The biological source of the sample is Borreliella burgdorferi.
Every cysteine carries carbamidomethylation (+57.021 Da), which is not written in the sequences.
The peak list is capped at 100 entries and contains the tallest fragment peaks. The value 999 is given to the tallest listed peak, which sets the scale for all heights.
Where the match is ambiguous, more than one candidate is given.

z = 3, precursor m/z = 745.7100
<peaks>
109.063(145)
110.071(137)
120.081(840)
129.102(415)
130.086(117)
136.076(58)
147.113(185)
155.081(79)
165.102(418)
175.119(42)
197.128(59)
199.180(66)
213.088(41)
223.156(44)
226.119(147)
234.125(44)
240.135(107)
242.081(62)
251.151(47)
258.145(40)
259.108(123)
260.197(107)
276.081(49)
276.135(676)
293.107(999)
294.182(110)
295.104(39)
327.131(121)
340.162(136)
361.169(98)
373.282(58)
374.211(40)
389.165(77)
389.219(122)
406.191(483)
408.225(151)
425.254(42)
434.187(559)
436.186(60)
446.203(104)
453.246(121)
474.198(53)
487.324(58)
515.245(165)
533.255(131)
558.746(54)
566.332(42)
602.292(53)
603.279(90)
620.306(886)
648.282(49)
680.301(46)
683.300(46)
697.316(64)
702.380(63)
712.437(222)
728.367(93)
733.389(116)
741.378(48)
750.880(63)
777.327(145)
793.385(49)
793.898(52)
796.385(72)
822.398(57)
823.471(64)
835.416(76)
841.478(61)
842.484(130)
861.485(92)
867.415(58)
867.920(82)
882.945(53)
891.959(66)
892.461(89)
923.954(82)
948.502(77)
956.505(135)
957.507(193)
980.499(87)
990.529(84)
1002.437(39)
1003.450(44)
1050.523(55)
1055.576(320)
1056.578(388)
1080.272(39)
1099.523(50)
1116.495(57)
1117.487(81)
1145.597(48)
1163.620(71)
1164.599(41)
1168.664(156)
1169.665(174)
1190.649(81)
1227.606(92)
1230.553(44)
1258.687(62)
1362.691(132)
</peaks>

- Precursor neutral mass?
  With 1.00728 as the proton mass, (m/z − 1.00728) × 3 = 2234.108 Da.

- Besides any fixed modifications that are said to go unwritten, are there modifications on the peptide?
  Yes, it carries oxidation on M5.

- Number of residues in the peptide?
  It has 19 residues.

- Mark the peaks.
    147.113 y1
  294.182 y2
  408.225 y3
  620.306 y5
  733.389 y6
  861.485 y7
  990.529 y8
  1190.649 y10
  1362.691 y12
  793.898 y14²⁺
  867.415 y15²⁺
  923.954 y16²⁺
  980.499 y17²⁺
  276.135 b2
  389.219 b3
  129.102 y1-H2O
  130.086 y1-NH3
  602.292 y5-H2O
  603.279 y5-NH3
  741.378 y13-H2O²⁺
  835.416 y15-CH4SO²⁺
  891.959 y16-CH4SO²⁺
  948.502 y17-CH4SO²⁺
  259.108 b2-NH3
  327.131 int PDN
  374.211 int IIM(+15.99)
  474.198 int PDNF
  110.071 H immonium
  120.081 F immonium
  867.920 y15²⁺ 13C
  892.461 y16-CH4SO²⁺ 13C

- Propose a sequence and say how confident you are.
  FQIIM(+15.99)SHGDSIEKIPDNFK (confident, 99%)

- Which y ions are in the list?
  y1, y2, y3, y5, y6, y7, y8, y10, y12, y14, y15, y16 and y17.

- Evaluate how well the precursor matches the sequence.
  The theoretical value, m/z 745.7087, yields a relative error of +1.8 ppm.